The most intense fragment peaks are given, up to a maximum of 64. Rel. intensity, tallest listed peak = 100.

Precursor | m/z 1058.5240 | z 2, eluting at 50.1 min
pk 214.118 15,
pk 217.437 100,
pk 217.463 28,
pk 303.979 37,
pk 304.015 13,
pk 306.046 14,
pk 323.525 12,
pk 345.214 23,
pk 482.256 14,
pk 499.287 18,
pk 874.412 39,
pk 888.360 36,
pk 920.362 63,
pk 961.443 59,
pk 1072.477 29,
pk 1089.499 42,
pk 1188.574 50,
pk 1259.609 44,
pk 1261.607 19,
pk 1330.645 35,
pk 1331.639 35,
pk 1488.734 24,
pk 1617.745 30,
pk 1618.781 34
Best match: SVVNVESAAAVQSPDTESPTK
ID confidence: good
Other possibilities: none in contention
Mods: none | Molecular formula: C88H146N24O36 | Calculated monoisotopic mass: 2115.0332 Da | Mass error: +0.1 ppm | Matched intensity: 56% | Backbone bonds with an ion: 9 of 20 | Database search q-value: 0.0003 | Protein match: MICOS complex subunit (apool, Q58EI3) | Species: Danio rerio | Stretches of unproven order: S1-V5, S7-A8, P14-S18, P19-K21
Peak assignments: 345.214 [y(3)], 874.412 [y(8)], 961.443 [y(9)], 1089.499 [y(10)], 1188.574 [y(11)], 1259.609 [y(12)], 1330.645 [y(13)], 1488.734 [y(15)], 1617.745 [y(16)], 499.287 [b(5)], 1072.477 [y(10)-NH3], 482.256 [b(5)-NH3], 214.118 [internal VN], 1331.639 [y(13) M+1]

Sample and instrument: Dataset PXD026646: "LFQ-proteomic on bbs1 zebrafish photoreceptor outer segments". The sample analysed here came from Danio rerio. Sample details: material: photoreceptor outer segments (retina); genotype: wild type sibling; time: adult, 5 months; extract: sucrose gradient enriched outer segments. The peptides result from digestion with trypsin. Instrument: Q Exactive HF (fragmentation by HCD).